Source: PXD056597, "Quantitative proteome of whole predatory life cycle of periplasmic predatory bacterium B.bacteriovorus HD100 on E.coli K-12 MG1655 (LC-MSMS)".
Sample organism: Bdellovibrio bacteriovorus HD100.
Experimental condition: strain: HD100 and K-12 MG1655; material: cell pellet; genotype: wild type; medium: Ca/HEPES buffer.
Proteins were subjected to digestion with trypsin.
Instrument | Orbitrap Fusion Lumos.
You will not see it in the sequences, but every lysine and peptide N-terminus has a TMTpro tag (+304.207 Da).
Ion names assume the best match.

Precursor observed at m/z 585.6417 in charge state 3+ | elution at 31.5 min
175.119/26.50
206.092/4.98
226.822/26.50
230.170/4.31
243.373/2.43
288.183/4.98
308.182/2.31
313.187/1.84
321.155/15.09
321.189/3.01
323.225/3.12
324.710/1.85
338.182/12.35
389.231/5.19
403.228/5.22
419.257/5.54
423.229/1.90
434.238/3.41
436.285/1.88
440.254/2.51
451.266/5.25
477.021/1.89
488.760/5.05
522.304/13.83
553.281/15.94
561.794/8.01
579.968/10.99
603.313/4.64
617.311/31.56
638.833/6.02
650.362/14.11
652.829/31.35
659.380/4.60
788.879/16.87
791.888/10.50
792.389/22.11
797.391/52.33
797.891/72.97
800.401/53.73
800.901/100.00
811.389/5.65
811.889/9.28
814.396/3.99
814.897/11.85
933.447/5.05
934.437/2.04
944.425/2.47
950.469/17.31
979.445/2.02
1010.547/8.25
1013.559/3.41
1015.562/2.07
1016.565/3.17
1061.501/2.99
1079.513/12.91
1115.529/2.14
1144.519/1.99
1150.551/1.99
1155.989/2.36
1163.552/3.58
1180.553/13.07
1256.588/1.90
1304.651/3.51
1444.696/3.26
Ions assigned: y1 175.12, y2 338.18, y3 451.27, y4 522.30, y5 650.36, y8 950.47, y9 1079.51, y10 1180.55, b1 419.26, b2^2+ 288.18, b4^2+ 403.23, b6^2+ 488.76, b7^2+ 553.28, b8^2+ 617.31, b9 1304.65, b9^2+ 652.83, y2-17 321.16, y3-17 434.24, y8-17 933.45, y9-18 1061.50, b3-17 659.38, b5-17^2+ 423.23, prec-17^3+ 579.97, QAI internal 313.19
Ranked matches:
1. NRTEGNEQAIYR - 99%
Formula: C67[13C]7H120N22[15N]2O25 | Monoisotopic mass: 1753.9032 Da | Intensity explained: 36% | Bonds covered: 10 of 11 | Organism: Bdellovibrio bacteriovorus | Neutral mass: 1753.903 Da | Residues the ladder does not order: G5-N6